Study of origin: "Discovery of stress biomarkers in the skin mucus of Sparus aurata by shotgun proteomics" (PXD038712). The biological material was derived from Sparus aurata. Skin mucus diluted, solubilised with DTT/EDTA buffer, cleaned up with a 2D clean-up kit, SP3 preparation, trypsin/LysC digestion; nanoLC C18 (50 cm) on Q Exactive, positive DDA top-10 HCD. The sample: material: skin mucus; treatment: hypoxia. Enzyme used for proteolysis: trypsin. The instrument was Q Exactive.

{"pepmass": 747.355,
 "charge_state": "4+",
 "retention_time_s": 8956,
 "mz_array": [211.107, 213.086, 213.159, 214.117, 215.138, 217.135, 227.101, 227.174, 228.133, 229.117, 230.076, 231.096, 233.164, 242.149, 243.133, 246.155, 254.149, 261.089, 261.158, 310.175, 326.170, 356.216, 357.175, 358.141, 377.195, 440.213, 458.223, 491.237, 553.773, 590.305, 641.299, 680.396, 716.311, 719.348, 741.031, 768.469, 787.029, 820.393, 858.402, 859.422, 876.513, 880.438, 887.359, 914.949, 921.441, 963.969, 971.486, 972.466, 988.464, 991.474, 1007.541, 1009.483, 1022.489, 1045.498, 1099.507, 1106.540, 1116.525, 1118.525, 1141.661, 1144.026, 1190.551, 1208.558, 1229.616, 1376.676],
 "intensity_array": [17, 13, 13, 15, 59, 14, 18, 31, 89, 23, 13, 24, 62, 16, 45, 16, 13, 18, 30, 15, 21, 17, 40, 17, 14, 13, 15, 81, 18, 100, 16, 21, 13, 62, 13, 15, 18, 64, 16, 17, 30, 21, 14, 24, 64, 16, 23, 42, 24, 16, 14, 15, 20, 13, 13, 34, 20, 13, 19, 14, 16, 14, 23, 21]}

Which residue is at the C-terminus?
Arginine, R.

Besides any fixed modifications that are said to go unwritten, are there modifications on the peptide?
Modifications to report: none.

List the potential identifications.
NLETLEDDLDFLRDQFTTTEVNMAR (99%)

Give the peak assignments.
- y2, 246.155
- y3, 377.195
- y4, 491.237
- y5, 590.305
- y6, 719.348
- y7, 820.393
- y8, 921.441
- y9, 1022.489
- y15++, 914.949
- y16++, 972.466
- y19++, 1144.026
- y20++, 1208.558
- b2, 228.133
- b3, 357.175
- b4, 458.223
- b2-NH3, 211.107
- b4-H2O, 440.213
- internal ET-H2O, 213.086
- internal VN, 214.117
- internal TL, 215.138
- internal DL, 229.117
- internal ET, 231.096
- internal FL-CO, 233.164
- internal LE, 243.133
- internal FL, 261.158

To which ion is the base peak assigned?
The peak at m/z 590.305 is y5: the last 5 residues (VNMAR), charge 1+.

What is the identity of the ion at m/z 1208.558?
It is y20++ at m/z 1208.558: the last 20 residues (EDDLDFLRDQFTTTEVNMAR), charge 2+.